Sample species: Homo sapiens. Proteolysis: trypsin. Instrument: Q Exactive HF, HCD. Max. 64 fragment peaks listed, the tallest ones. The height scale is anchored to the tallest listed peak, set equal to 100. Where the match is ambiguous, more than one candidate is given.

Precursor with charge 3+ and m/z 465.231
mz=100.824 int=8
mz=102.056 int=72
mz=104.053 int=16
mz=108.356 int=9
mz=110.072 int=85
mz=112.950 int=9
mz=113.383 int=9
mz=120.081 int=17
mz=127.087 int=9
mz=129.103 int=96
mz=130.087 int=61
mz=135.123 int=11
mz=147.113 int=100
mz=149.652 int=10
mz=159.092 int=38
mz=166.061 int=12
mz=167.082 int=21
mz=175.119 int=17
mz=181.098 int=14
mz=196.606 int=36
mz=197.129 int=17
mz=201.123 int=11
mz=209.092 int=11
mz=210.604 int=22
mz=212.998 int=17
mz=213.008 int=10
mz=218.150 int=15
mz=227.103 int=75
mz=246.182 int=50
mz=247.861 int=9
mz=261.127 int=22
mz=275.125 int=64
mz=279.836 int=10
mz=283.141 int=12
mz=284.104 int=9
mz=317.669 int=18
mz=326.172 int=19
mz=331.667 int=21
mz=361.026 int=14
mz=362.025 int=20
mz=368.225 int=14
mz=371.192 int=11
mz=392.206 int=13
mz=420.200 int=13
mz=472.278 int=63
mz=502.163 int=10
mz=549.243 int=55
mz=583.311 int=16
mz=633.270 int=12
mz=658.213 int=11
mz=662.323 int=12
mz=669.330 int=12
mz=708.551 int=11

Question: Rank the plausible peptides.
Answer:
#1 PGQHELMEPEVK (prob. 99%)

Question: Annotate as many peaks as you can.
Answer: E immonium at 102.056 | M immonium at 104.053 | H immonium at 110.072 | a2 at 127.087 | y1-H2O at 129.103 | y1-NH3 at 130.087 | y1 at 147.113 | internal-EP-H2O at 209.092 | b4^2 at 210.604 | internal-EP at 227.103 | y2 at 246.182 | b5^2 at 275.125 | b3 at 283.141 | internal-PEV at 326.172 | b6^2 at 331.667 | a4 at 392.206 | b4 at 420.200 | y4 at 472.278 | b5 at 549.243 | y5-H2O at 583.311 | b6 at 662.323

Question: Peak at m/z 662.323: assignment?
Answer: The ion b6 gives the peak at m/z 662.323; it corresponds to the first 6 residues (PGQHEL), charge 1+.

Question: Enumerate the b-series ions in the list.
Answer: b3, b4, b5 and b6.

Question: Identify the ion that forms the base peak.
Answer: m/z 147.113 corresponds to y1, i.e. the last residue (K), charge 1+.